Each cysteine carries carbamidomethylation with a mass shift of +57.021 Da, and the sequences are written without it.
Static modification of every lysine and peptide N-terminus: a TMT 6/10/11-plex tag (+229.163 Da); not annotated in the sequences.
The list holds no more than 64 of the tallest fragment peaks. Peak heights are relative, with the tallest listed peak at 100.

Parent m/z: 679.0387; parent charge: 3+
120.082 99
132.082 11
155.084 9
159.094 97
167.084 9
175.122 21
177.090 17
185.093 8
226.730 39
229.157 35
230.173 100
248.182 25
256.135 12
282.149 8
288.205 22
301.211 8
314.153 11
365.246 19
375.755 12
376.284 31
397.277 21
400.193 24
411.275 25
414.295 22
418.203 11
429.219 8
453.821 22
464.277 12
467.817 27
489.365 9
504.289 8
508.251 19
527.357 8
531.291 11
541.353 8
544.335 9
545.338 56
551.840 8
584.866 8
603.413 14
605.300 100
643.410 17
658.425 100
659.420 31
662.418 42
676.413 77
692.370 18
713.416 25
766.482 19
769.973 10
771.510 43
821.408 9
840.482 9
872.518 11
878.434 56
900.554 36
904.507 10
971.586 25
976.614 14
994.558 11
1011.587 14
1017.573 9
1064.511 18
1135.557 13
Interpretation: ALMLIEAWGESTSELR
Est. probability: 99%
Next best: none close
Modified residues: only the fixed ones | Monoisotopic mass: 2034.0659 Da | Precursor error: +13.9 ppm | Observed mass: 2034.094 Da | Order taken from the database: S11-T12, S13-E14
Annotation:
120.082 99 ?
132.082 11 ?
155.084 9 ?
159.094 97 immonium W
167.084 9 ?
175.122 21 y1
177.090 17 ?
185.093 8 ?
226.730 39 ?
229.157 35 ?
230.173 100 whole tag
248.182 25 ?
256.135 12 ?
282.149 8 ?
288.205 22 y2
301.211 8 b1
314.153 11 ?
365.246 19 ?
375.755 12 ?
376.284 31 ?
397.277 21 ?
400.193 24 ?
411.275 25 ?
414.295 22 b2
418.203 11 ?
429.219 8 ?
453.821 22 ?
464.277 12 ?
467.817 27 ?
489.365 9 ?
504.289 8 y4
508.251 19 ?
527.357 8 ?
531.291 11 ?
541.353 8 ?
544.335 9 ?
545.338 56 b3
551.840 8 ?
584.866 8 ?
603.413 14 ?
605.300 100 ?
643.410 17 ?
658.425 100 b4
659.420 31 b4 iso1
662.418 42 ?
676.413 77 ?
692.370 18 y6
713.416 25 ?
766.482 19 ?
769.973 10 ?
771.510 43 b5
821.408 9 y7
840.482 9 ?
872.518 11 ?
878.434 56 y8
900.554 36 b6
904.507 10 ?
971.586 25 b7
976.614 14 ?
994.558 11 ?
1011.587 14 ?
1017.573 9 ?
1064.511 18 y9
1135.557 13 y10

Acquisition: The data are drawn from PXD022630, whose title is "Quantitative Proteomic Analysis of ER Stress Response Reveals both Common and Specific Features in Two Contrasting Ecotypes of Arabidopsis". The sample was prepared from Arabidopsis thaliana. Enzymatic digestion was performed using trypsin. Fragmentation by HCD; spectra measured on Q Exactive.